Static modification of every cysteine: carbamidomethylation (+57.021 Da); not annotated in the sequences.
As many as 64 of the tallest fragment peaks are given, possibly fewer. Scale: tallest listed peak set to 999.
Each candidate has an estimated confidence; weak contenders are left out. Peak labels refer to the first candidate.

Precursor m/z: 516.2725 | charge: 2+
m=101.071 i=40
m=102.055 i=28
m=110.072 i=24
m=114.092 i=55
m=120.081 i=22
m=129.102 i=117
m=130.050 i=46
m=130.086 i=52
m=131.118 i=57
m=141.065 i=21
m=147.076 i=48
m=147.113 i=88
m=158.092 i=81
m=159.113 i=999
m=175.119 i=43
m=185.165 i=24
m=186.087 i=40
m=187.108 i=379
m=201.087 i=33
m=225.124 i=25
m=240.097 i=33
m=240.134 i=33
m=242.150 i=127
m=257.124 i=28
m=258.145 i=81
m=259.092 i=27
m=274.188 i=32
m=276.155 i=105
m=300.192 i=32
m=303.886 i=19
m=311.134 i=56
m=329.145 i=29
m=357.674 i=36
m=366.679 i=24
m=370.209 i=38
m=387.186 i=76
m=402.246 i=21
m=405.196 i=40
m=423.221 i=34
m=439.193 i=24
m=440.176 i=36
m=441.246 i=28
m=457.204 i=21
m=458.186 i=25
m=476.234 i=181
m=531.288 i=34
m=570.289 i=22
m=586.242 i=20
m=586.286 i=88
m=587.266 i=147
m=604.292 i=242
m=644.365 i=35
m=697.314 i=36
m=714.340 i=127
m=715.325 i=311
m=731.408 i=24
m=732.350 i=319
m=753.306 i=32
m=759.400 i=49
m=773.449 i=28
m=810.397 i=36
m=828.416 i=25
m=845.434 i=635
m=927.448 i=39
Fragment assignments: {"y1+ +K": 147.113, "y2+ +E": 276.155, "y3+ +E": 405.196, "y4+ +A": 476.234, "y5+ +Q": 604.292, "y6+ +Q": 732.350, "y6++": 366.679, "y7+ +I": 845.434, "y7++": 423.221, "b2+ +SV": 187.108, "b3+ +I": 300.192, "y1-H2O+": 129.102, "y1-NH3+": 130.086, "y2-H2O+": 258.145, "y3-H2O+": 387.186, "y5-H2O+": 586.286, "y5-NH3+": 587.266, "y6-H2O+": 714.340, "y6-NH3+": 715.325, "y6-H2O++": 357.674, "y7-NH3+": 828.416, "a2+": 159.113, "internal AE": 201.087, "internal IQ": 242.150, "internal QQ": 257.124, "internal EE": 259.092, "internal QAE-H2O": 311.134, "internal QAE": 329.145, "internal IQQ": 370.209, "internal IQQA": 441.246, "internal QQAE": 457.204, "internal QAEE": 458.186, "Imm-Q": 101.071, "Imm-E": 102.055}
Match: SVIQQAEEK
Certainty: confident, 99%
Monoisotopic mass: 1030.5295 Da | Bond coverage: 7 of 8 | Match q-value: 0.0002 | Species: Homo sapiens

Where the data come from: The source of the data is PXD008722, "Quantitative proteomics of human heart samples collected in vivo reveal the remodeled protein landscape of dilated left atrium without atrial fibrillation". The sample was taken from Homo sapiens. Recorded for this sample: material: right atrium biopsy; clinical group: mitral valve regurgitation; fraction: 6. The peptides come from proteins digested with trypsin. The mass spectrometer used was Q Exactive, with HCD as the fragmentation method.